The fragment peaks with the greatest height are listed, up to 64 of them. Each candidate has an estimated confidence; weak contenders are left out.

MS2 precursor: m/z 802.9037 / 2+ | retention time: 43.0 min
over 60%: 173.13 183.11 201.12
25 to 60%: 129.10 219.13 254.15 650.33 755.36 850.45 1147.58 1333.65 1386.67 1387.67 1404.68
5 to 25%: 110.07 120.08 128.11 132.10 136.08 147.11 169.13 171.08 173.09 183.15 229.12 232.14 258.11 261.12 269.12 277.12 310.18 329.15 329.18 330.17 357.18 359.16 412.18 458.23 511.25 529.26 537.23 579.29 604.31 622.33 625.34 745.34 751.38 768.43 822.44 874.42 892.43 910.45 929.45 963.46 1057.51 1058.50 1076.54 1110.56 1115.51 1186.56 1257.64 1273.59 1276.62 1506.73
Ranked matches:
1. VTAGEALAHPYFESL (firm, 99%)
Modifications: none; Formula: C74H109N17O23; Precursor error: +2.9 ppm; Share of listed intensity explained: 67%; Bonds covered: 12 of 14; Protein: Mitogen-activated protein kinase 12 (MAPK12, P53778); Protein positions: 300-314; Order not fixed by the main ion series: V1-T2, P10-Y11
Fragment annotation: 110.07 is immonium H | 120.08 is immonium F | 132.10 is y1 | 136.08 is immonium Y | 173.09 is int. TA | 173.13 is a2 | 183.11 is b2-H2O | 201.12 is b2 | 219.13 is y2 | 254.15 is b3-H2O | 258.11 is int. AGE | 261.12 is int. PY | 277.12 is int. FE | 329.15 is int. AGEA | 329.18 is b4 | 330.17 is y3-H2O | 359.16 is int. TAGE | 458.23 is b5 | 511.25 is b6-H2O | 529.26 is b6 | 537.23 is int. PYFE | 755.36 is y6 | 850.45 is b9 | 874.42 is y7-H2O | 892.43 is y7 | 963.46 is y8 | 1076.54 is y9 | 1110.56 is b11 | 1147.58 is y10 | 1257.64 is b12 | 1276.62 is y11 | 1333.65 is y12 | 1386.67 is b13 | 1387.67 is b13 isotope | 1404.68 is y13

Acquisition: Sample origin: Homo sapiens. Method used for fragmentation: HCD.